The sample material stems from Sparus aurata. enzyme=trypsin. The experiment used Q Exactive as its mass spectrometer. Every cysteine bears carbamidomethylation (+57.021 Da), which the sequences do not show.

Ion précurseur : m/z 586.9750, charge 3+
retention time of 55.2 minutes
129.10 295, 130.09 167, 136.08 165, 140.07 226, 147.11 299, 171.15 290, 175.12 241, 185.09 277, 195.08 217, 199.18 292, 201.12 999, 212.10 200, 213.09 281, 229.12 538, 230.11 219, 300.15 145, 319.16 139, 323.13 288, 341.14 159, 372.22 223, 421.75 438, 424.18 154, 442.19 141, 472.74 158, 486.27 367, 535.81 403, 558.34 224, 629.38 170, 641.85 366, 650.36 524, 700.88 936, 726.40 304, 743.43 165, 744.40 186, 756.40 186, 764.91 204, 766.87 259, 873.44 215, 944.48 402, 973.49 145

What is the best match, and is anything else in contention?
ETQTQTVEVPFRPAR
Match probability: 99%

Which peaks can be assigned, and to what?
175.12 y(1)+, 743.43 y(6)+, 372.22 y(6)++, 421.75 y(7)++, 486.27 y(8)++, 535.81 y(9)++, 650.36 y(11)++, 700.88 y(12)++, 764.91 y(13)++, 726.40 y(6)-NH3+, 641.85 y(11)-NH3++, 756.40 y(13)-NH3++, 213.09 b(2)-H2O+, 341.14 b(3)-H2O+, 442.19 b(4)-H2O+, 201.12 internal TV, 212.10 internal TQ-H2O, 229.12 internal VE, 230.11 internal TQ

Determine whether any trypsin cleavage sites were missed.
There are none.